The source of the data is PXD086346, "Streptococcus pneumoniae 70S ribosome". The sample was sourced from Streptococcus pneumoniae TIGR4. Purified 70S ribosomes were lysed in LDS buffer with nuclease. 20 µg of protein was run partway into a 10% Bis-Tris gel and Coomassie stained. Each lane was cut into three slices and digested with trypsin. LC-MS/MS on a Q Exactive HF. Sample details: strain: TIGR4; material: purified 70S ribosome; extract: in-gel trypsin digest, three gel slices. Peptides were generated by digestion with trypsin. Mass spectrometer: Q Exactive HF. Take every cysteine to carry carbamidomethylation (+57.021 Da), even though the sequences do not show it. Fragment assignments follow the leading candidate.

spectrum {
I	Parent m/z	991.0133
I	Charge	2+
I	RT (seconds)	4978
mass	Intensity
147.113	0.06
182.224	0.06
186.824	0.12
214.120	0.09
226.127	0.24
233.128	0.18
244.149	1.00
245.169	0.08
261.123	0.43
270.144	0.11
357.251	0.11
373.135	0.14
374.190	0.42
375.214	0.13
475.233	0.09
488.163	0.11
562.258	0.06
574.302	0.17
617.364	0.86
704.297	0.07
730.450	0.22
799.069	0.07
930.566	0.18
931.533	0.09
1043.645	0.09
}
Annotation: y_1 +K at 147.113; y_3 +LP at 357.251; y_5 +PY at 617.364; y_6 +I at 730.450; y_8 +TV at 930.566; y_9 +L at 1043.645; b_3-H2O at 270.144; int(NEE) at 373.135; int(NEED) at 488.163
Peptide: STVNEEDYLTVIPYLPK, 0.90
Monoisotopic mass: 1980.0092 Da
Precursor error: +1.4 ppm
Explained intensity: 36%
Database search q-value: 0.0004
Protein: DUF3013 domain-containing protein (SP_1785, A0A0H2URL1)
Residues: 75-91
Precursor neutral mass: 1980.012 Da
Order taken from the database: S1-Y8, T10-V11, P13-Y14, L15-P16